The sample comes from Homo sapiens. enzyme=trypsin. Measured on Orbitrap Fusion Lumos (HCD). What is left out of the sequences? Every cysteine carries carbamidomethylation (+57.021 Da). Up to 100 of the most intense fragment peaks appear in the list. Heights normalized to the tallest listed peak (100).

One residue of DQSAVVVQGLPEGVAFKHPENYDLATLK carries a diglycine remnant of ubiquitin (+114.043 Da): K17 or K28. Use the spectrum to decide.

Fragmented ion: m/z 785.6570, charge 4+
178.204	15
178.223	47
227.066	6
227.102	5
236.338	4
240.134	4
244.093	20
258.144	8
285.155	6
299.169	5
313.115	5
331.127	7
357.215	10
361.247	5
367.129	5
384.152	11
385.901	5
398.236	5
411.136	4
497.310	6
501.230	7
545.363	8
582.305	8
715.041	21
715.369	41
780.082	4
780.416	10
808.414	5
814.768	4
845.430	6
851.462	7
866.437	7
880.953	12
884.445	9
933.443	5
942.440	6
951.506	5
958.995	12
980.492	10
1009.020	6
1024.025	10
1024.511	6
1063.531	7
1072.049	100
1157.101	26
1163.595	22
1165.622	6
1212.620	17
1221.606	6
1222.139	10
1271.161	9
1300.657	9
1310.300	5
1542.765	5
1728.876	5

y5 at 545.363, y10 at 1163.595 and y11 at 1300.657 can be matched with the modification on K17, but not with it on K28. The location is K17: DQSAVVVQGLPEGVAFK[+114.0429]HPENYDLATLK.

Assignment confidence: 0.99
Annotated peaks:
| m/z | ion |
|---|---|
| 361.247 | y3 |
| 545.363 | y5 |
| 1163.595 | y10 |
| 582.305 | y10++ |
| 1300.657 | y11 |
| 1542.765 | y12 |
| 845.430 | y13++ |
| 880.953 | y14++ |
| 958.995 | y16++ |
| 1072.049 | y18++ |
| 715.041 | y18+++ |
| 1157.101 | y20++ |
| 244.093 | b2 |
| 331.127 | b3 |
| 501.230 | b5 |
| 884.445 | b9 |
| 1063.531 | y18-NH3++ |
| 1212.620 | y21-NH3++ |
| 227.066 | b2-NH3 |
| 313.115 | b3-H2O |
| 384.152 | b4-H2O |
| 866.437 | b9-H2O |
| 980.492 | b10-NH3 |
| 227.102 | int(PE) |
| 240.134 | int(SAV-H2O) |
| 258.144 | int(SAV) |
| 285.155 | int(VQG) |
| 357.215 | int(SAVV) |
| 715.369 | y18+++ M+1 |